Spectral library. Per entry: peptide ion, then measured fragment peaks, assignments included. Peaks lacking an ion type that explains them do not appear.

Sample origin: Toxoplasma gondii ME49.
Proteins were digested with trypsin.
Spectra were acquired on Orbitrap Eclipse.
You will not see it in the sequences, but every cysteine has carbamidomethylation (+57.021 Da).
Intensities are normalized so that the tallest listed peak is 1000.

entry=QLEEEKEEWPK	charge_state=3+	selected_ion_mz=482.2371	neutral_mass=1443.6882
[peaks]
m/z=244.166; int=1000; ann=y2
m/z=129.102; int=685; ann=y1-H2O
m/z=476.234; int=617; ann=precursor-H2O^3
m/z=593.276; int=563; ann=y9-H2O^2
m/z=688.334; int=413; ann=y5
m/z=528.754; int=358; ann=y8-H2O^2
m/z=464.232; int=340; ann=y7-H2O^2
m/z=147.113; int=283; ann=y1
m/z=159.091; int=273; ann=immonium W
m/z=102.055; int=259; ann=immonium E
m/z=816.426; int=205; ann=y6
m/z=226.155; int=201; ann=y2-H2O
m/z=224.140; int=195; ann=b2-H2O
m/z=611.268; int=195; ann=b5-H2O
m/z=602.288; int=189; ann=y9^2
m/z=430.246; int=178; ann=y3
m/z=408.719; int=171; ann=y6^2
m/z=214.156; int=148; ann=a2
m/z=473.238; int=136; ann=y7^2
m/z=353.183; int=135; ann=b3-H2O
m/z=559.288; int=131; ann=y4
m/z=130.086; int=118; ann=y1-NH3
m/z=225.123; int=105; ann=b2-NH3
m/z=670.320; int=100; ann=y5-H2O
m/z=658.830; int=99; ann=y10^2
//
Assignment confidence: 0.99

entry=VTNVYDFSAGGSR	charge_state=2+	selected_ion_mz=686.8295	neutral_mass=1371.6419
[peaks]
m/z=959.423; int=1000; ann=y9
m/z=796.361; int=381; ann=y8
m/z=681.334; int=303; ann=y7
m/z=1172.535; int=231; ann=y11
m/z=173.129; int=228; ann=a2
m/z=1058.494; int=211; ann=y10
m/z=315.167; int=196; ann=b3
m/z=201.124; int=172; ann=b2
m/z=297.156; int=161; ann=b3-H2O
m/z=534.265; int=116; ann=y6
m/z=376.195; int=91; ann=y4
m/z=386.241; int=82; ann=a4
m/z=216.098; int=65; ann=internal SAG
m/z=183.113; int=48; ann=b2-H2O
m/z=175.119; int=48; ann=y1
m/z=447.233; int=48; ann=y5
m/z=414.237; int=45; ann=b4
m/z=1273.587; int=38; ann=y12
//
Assignment confidence: 0.99

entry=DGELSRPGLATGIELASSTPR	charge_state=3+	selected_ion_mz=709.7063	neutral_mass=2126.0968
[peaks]
m/z=618.322; int=1000; ann=y6
m/z=1154.584; int=671; ann=b12
m/z=547.285; int=653; ann=y5
m/z=731.406; int=624; ann=y7
m/z=860.450; int=602; ann=y8
m/z=1396.709; int=292; ann=b14
m/z=143.118; int=241; ann=internal GL-CO
m/z=658.316; int=232; ann=b6
m/z=1267.667; int=230; ann=b13
m/z=568.791; int=221; ann=b12-H2O^2
m/z=460.253; int=218; ann=y4
m/z=302.100; int=207; ann=b3
m/z=996.512; int=200; ann=b10
m/z=1030.556; int=189; ann=y10
m/z=856.971; int=169; ann=y17^2
m/z=272.172; int=163; ann=y2
m/z=255.145; int=154; ann=y2-NH3
m/z=1136.559; int=147; ann=b12-H2O
m/z=925.479; int=136; ann=b9
m/z=175.119; int=130; ann=y1
m/z=215.139; int=114; ann=internal EL-CO
m/z=286.140; int=114; ann=internal STP
m/z=577.791; int=112; ann=b12^2
m/z=173.055; int=112; ann=b2
m/z=373.221; int=108; ann=y3
m/z=1097.556; int=105; ann=b11
m/z=171.113; int=103; ann=internal GL
m/z=913.514; int=98; ann=y18^2
m/z=699.362; int=93; ann=b14^2 M+1
m/z=243.135; int=92; ann=internal EL
m/z=842.446; int=85; ann=y8-H2O
m/z=698.855; int=70; ann=b14^2
m/z=529.278; int=65; ann=y5-H2O
m/z=498.766; int=64; ann=b10^2
m/z=1131.602; int=64; ann=y11
m/z=300.155; int=58; ann=internal GEL
//
Assignment confidence: 0.99

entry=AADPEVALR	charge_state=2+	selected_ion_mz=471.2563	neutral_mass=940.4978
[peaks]
m/z=684.404; int=1000; ann=y6
m/z=342.706; int=611; ann=y6^2
m/z=458.309; int=354; ann=y4
m/z=143.081; int=288; ann=b2
m/z=587.352; int=271; ann=y5
m/z=115.086; int=260; ann=a2
m/z=799.430; int=220; ann=y7
m/z=359.240; int=161; ann=y3
m/z=227.102; int=152; ann=internal PE
m/z=258.108; int=147; ann=b3
m/z=175.119; int=135; ann=y1
m/z=199.107; int=105; ann=internal PE-CO
m/z=86.096; int=68; ann=immonium L/I
m/z=213.087; int=56; ann=internal DP
m/z=185.092; int=51; ann=internal DP-CO
m/z=569.336; int=48; ann=y5-H2O
m/z=342.131; int=45; ann=internal DPE
m/z=326.172; int=41; ann=internal PEV
m/z=288.203; int=36; ann=y2
m/z=102.055; int=32; ann=immonium E
m/z=187.071; int=28; ann=internal AD
m/z=84.044; int=25; ann=immonium E-H2O
m/z=667.373; int=25; ann=y6-NH3
m/z=333.703; int=23; ann=y6-H2O^2
m/z=342.211; int=21; ann=y3-NH3
m/z=400.221; int=18; ann=y7^2
m/z=870.463; int=18; ann=y8
m/z=158.092; int=17; ann=y1-NH3
m/z=441.277; int=17; ann=y4-NH3
m/z=88.039; int=16; ann=immonium D
m/z=397.207; int=16; ann=internal PEVA
m/z=324.121; int=16; ann=internal DPE-H2O
m/z=112.087; int=13; ann=immonium R-NH3
//
Assignment confidence: 0.99

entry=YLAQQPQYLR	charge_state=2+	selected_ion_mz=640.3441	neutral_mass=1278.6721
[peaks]
m/z=1003.533; int=1000; ann=y8
m/z=676.379; int=930; ann=y5
m/z=249.159; int=508; ann=a2
m/z=136.075; int=351; ann=immonium Y
m/z=804.439; int=347; ann=y6
m/z=932.494; int=327; ann=y7
m/z=277.154; int=300; ann=b2
m/z=986.505; int=99; ann=y8-NH3
m/z=787.409; int=86; ann=y6-NH3
m/z=915.471; int=84; ann=y7-NH3
m/z=200.103; int=78; ann=internal AQ
m/z=476.247; int=72; ann=b4
m/z=175.119; int=64; ann=y1
m/z=288.203; int=61; ann=y2
m/z=451.268; int=60; ann=y3
m/z=659.352; int=54; ann=y5-NH3
m/z=328.160; int=51; ann=internal AQQ
m/z=348.193; int=49; ann=b3
m/z=1116.620; int=47; ann=y9
m/z=226.119; int=39; ann=internal QP
m/z=101.070; int=37; ann=immonium Q
m/z=604.311; int=37; ann=b5
m/z=389.185; int=33; ann=internal PQY
m/z=466.756; int=31; ann=y7^2
m/z=257.126; int=29; ann=internal QQ
m/z=185.128; int=24; ann=internal LA
//
Assignment confidence: 0.99

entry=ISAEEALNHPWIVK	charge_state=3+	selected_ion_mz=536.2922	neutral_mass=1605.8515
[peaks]
m/z=747.396; int=1000; ann=y13^2
m/z=642.401; int=906; ann=y5
m/z=893.504; int=579; ann=y7
m/z=703.882; int=548; ann=y12^2
m/z=173.129; int=451; ann=a2
m/z=1077.627; int=430; ann=y9
m/z=668.362; int=401; ann=y11^2
m/z=246.183; int=395; ann=y2
m/z=147.113; int=359; ann=y1
m/z=201.124; int=329; ann=b2
m/z=1006.589; int=306; ann=y8
m/z=779.462; int=287; ann=y6
m/z=539.319; int=278; ann=y9^2
m/z=1248.613; int=276; ann=b11
m/z=330.133; int=275; ann=internal AEE
m/z=603.841; int=270; ann=y10^2
m/z=159.077; int=250; ann=internal SA
m/z=1206.679; int=250; ann=y10
m/z=659.355; int=239; ann=y11-H2O^2
m/z=201.088; int=209; ann=internal AE
m/z=131.082; int=208; ann=internal SA-CO
m/z=531.768; int=206; ann=b10^2
m/z=129.103; int=202; ann=y1-H2O
m/z=130.086; int=201; ann=y1-NH3
m/z=738.886; int=191; ann=y13-NH3^2
m/z=183.114; int=184; ann=b2-H2O
m/z=173.092; int=173; ann=internal AE-CO
m/z=359.267; int=155; ann=y3
m/z=259.093; int=148; ann=internal EE
m/z=110.071; int=141; ann=immonium H
m/z=545.349; int=120; ann=y4
m/z=288.119; int=118; ann=internal SAE
m/z=417.164; int=114; ann=internal SAEE
//
Assignment confidence: 0.99